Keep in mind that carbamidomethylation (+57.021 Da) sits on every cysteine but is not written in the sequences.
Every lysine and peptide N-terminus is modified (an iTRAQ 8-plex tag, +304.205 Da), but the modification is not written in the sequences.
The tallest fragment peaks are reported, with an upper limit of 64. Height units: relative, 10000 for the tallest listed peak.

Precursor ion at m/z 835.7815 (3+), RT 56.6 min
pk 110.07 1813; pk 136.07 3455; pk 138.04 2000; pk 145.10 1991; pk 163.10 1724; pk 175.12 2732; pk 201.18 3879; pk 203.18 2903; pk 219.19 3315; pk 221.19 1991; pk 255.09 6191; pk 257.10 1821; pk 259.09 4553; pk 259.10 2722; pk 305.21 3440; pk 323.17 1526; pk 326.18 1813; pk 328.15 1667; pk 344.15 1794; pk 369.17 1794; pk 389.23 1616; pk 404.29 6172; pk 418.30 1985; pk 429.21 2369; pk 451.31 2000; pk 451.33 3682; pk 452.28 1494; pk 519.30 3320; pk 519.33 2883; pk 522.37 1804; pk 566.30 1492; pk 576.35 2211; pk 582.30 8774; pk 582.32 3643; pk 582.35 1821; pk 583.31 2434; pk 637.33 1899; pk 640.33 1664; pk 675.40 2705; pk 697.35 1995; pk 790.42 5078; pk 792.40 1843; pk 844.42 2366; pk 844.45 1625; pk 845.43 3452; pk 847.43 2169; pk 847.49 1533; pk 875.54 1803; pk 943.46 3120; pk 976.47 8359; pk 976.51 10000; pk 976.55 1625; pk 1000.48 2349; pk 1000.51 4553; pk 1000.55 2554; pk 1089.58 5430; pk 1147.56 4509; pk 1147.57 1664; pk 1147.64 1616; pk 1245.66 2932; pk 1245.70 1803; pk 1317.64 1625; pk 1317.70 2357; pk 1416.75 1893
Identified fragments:
175.12: y1
697.35: y7
844.42: y8
943.46: y9
1000.51: y10
1147.57: y11
1416.75: y14
404.29: b1
519.30: b2
675.40: b4
790.42: b5
976.47: b7
1089.58: b8
1245.66: b10
110.07: imm(H)
305.21: tag ion
Candidate sequences: {"VDGVDGEIVGLFGVFDGHGGVR": "99%"}
PTMs: only the fixed ones
Elemental formula: C105[13C]7H173N30[15N]O34
Mass error: +10.4 ppm
Matched intensity: 31%
Bond coverage: 13 of 21
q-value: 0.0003
Precursor neutral mass: 2504.323 Da
Order not fixed by the main ion series: G3-V4, G6-E7, V9-G10, D16-V21

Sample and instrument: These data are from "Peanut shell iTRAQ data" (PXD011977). This one is from Arachis hypogaea. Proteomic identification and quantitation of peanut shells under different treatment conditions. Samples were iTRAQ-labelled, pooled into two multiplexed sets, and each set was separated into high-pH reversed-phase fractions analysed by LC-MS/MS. Recorded for this sample: run type: fraction series; material: shell; extract: high-pH reversed-phase peptide fraction; itraq channels: mixed treatment conditions. The enzyme used for digestion was trypsin. Mass spectrometer: TripleTOF 5600.